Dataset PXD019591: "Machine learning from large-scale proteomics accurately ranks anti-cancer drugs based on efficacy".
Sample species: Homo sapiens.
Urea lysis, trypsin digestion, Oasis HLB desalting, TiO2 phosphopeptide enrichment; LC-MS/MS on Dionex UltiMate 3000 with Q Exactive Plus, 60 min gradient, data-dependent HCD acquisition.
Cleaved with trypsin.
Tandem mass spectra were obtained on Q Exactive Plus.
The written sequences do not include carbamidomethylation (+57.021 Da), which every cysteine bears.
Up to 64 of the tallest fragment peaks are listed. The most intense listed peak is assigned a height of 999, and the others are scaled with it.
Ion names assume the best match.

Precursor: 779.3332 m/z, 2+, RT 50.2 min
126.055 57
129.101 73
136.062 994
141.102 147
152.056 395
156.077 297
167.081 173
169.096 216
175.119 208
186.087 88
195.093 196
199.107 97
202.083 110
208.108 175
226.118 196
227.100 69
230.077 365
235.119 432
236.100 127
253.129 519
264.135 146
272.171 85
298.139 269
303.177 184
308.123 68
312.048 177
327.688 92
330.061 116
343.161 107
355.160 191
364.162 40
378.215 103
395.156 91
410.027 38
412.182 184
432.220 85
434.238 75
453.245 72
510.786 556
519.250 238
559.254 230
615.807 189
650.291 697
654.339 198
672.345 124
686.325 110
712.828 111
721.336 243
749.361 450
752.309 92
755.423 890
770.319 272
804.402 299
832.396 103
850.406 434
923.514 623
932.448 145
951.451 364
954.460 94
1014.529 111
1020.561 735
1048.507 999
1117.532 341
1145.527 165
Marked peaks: 1048.51 (y10), 650.29 (y6), 749.36 (y7), 850.41 (y8), 230.08 (b2), 951.45 (y9), 1117.53 (y11-H3PO4), 519.25 (y5), 175.12 (y1), 615.81 (y12-H3PO4^2+), 412.18 (b4-H3PO4), 303.18 (y3), 202.08 (a2), 343.16 (b3), 832.40 (y8-H2O), 432.22 (y4)
Potential peptides:
- NDLS[Phospho]PTTVMSEGAR (99%)
Elemental formula: C59H101N18O27PS | Precursor error: -1.5 ppm | Cleavages seen: 11 of 13 | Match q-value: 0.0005 | Taxon: Homo sapiens | Stretches of unproven order: N1-D2, G12-A13